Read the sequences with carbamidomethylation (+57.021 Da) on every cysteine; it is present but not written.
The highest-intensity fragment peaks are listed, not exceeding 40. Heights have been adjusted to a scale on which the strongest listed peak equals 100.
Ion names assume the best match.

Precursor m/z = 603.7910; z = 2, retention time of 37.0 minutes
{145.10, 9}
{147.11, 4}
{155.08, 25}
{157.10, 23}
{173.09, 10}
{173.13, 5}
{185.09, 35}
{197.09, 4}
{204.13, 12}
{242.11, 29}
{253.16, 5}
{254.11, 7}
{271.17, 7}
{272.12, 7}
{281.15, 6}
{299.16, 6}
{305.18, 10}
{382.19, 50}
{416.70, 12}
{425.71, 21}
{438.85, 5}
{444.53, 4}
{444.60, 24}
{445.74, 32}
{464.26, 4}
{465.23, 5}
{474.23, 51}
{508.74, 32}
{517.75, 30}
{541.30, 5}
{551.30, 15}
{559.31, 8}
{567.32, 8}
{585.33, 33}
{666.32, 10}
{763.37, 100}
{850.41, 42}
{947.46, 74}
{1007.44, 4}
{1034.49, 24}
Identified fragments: [(464.26, "y4"), (551.30, "y5"), (666.32, "y6"), (763.37, "y7"), (382.19, "y7^2+"), (850.41, "y8"), (425.71, "y8^2+"), (947.46, "y9"), (474.23, "y9^2+"), (1034.49, "y10"), (517.75, "y10^2+"), (173.09, "b2"), (416.70, "y8-H2O^2+"), (465.23, "y9-H2O^2+"), (508.74, "y10-H2O^2+"), (155.08, "b2-H2O"), (242.11, "b3-H2O"), (145.10, "a2"), (157.10, "SP-CO internal"), (185.09, "SP internal"), (254.11, "SPS-H2O internal"), (272.12, "SPS internal")]
Shortlist:
  ATSPSPDSAAFR: 99%
Formula: C51H79N15O19
Precursor error: -0.2 ppm
From protein: Tensin-1 (TNS1, Q9HBL0)
Taxon: Homo sapiens
Precursor neutral mass: 1205.567 Da
Order not fixed by the main ion series: A1-T2, A9-R12

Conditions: The sample comes from Homo sapiens. Spectra were acquired by HCD fragmentation.